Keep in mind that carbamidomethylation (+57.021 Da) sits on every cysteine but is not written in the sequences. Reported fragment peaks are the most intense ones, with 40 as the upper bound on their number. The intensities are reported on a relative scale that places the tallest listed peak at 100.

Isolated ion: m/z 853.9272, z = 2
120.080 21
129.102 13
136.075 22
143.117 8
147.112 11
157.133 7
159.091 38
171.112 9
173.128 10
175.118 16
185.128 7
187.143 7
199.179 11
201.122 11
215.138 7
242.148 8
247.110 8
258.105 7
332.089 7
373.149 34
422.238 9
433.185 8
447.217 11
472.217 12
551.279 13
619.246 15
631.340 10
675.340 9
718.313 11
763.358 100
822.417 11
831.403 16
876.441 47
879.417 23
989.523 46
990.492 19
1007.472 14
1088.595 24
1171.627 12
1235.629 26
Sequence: ADWVM[Oxidation]VLLPDEFQK
How sure: almost certain
PTMs: oxidation on M5
Calculated monoisotopic mass: 1705.8385 Da
Mass error: +0.8 ppm
Share of listed intensity explained: 66%
Bonds covered: 9 of 13
Measured neutral mass: 1705.840 Da
Matched peaks: 147.112 [y1] | 422.238 [y3] | 551.279 [y4] | 763.358 [y6] | 876.441 [y7] | 989.523 [y8] | 1088.595 [y9] | 1235.629 [y10] | 373.149 [b3] | 472.217 [b4] | 619.246 [b5] | 718.313 [b6] | 831.403 [b7] | 129.102 [y1-H2O] | 1171.627 [y10-CH4SO] | 247.110 [int VM[Oxidation]] | 433.185 [int WVM[Oxidation]] | 120.080 [immonium F] | 159.091 [immonium W]

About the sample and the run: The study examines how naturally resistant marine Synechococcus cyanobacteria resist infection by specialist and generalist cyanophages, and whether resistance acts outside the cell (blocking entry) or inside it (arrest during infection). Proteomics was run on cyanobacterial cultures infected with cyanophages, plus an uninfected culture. Protein digestion was performed with trypsin. The peptide ions were fragmented by HCD; the mass spectrometer was Q Exactive.